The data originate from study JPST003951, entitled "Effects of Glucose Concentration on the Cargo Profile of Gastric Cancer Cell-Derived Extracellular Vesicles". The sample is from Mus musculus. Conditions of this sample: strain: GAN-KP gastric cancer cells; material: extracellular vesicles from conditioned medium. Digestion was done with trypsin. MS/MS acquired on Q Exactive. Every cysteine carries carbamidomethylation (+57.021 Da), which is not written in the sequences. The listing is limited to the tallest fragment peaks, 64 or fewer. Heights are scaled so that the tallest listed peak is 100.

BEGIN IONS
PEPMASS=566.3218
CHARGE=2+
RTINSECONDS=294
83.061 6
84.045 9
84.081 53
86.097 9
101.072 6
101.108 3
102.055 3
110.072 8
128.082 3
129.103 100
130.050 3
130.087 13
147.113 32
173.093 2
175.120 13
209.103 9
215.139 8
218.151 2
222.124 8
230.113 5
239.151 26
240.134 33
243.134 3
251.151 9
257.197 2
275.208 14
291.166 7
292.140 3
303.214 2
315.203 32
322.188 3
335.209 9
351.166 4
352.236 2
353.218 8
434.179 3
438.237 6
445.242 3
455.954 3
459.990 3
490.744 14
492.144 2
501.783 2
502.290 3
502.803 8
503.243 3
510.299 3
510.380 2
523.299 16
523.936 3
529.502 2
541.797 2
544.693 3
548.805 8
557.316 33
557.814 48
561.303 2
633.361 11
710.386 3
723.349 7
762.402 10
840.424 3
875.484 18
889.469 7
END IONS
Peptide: QKLETQEKK - 0.99
Theoretical neutral mass: 1130.6295 Da
Error: -0.4 ppm
Bonds covered: 6 of 8
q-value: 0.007
From protein: Charged multivesicular body protein 2a (Chmp2a, Q9DB34)
Location: 34-42
Organism: Mus musculus
Observed mass: 1130.629 Da
Residues the ladder does not order: T5-E7
What each peak is: 84.045 = imm(E-H2O), 84.081 = imm(K-NH3), 86.097 = imm(L/I), 101.072 = a1, 101.108 = imm(K), 102.055 = imm(E), 129.103 = y1-H2O, 130.087 = y1-NH3, 147.113 = y1, 215.139 = LE-CO internal, 230.113 = TQ internal, 239.151 = b2-H2O, 240.134 = b2-NH3, 243.134 = LE internal, 257.197 = y2-H2O, 275.208 = y2, 352.236 = b3-H2O, 353.218 = b3-NH3, 438.237 = y7++, 502.290 = y8++, 557.316 = p-H2O++, 557.814 = p-NH3++, 633.361 = y5, 710.386 = b6-H2O, 762.402 = y6, 840.424 = b7-NH3, 875.484 = y7